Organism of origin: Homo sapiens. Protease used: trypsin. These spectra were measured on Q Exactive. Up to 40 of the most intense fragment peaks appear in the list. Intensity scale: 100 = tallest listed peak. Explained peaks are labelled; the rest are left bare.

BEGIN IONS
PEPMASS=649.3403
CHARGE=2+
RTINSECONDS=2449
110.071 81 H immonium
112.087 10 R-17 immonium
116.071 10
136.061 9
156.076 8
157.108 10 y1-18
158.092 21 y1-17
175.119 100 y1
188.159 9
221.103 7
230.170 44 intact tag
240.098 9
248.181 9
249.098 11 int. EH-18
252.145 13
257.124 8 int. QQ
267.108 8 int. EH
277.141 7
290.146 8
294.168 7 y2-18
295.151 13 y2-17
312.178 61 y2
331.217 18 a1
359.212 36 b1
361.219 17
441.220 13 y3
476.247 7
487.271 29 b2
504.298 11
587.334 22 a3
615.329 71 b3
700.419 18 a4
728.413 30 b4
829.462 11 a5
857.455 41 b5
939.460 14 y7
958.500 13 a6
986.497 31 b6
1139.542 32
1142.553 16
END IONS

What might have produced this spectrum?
{"(+229.16)-EQQIEEHR": "99%"}

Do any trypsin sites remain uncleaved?
The peptide contains none.

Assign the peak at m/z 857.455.
Ion: b5. m/z: 857.455. Corresponds to the first 5 residues (EQQIE), charge 1+.

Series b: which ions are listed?
b1, b2, b3, b4, b5 and b6.